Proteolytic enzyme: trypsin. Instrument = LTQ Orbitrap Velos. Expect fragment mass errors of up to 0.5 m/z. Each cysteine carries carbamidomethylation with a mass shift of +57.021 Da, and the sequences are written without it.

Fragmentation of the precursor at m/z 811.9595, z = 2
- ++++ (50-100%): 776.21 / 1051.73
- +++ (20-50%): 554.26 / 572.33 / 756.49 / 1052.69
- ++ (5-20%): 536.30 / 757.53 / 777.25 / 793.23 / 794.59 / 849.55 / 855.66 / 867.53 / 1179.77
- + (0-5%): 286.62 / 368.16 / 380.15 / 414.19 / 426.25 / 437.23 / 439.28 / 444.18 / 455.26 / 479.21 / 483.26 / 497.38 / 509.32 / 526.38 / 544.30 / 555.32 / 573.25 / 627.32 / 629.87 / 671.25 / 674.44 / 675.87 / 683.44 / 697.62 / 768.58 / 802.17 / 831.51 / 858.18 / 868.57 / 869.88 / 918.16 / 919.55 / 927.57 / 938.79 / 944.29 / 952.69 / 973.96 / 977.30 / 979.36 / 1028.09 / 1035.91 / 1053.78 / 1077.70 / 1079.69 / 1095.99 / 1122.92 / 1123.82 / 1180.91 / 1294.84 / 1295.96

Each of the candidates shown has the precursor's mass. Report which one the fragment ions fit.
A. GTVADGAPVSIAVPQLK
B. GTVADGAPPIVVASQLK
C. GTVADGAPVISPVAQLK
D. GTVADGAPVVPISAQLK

Option D, GTVADGAPVVPISAQLK. Tally of matched b and y ions: 10 for A, 9 for B, 10 for C and 13 for D.

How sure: high
Matched peaks:
- 426.25: b5-H2O
- 483.26: b6-H2O
- 526.38: y10^2
- 544.30: a7
- 554.26: b7-H2O
- 572.33: b7
- 573.25: b7 13C
- 683.44: y14^2
- 756.49: y7
- 757.53: y7 13C
- 768.58: b9
- 849.55: b10-H2O
- 855.66: y8
- 867.53: b10
- 868.57: b10 13C
- 1051.73: y10
- 1052.69: y10 13C
- 1077.70: b12
- 1179.77: y12
- 1180.91: y12 13C
- 1294.84: y13
- 1295.96: y13 13C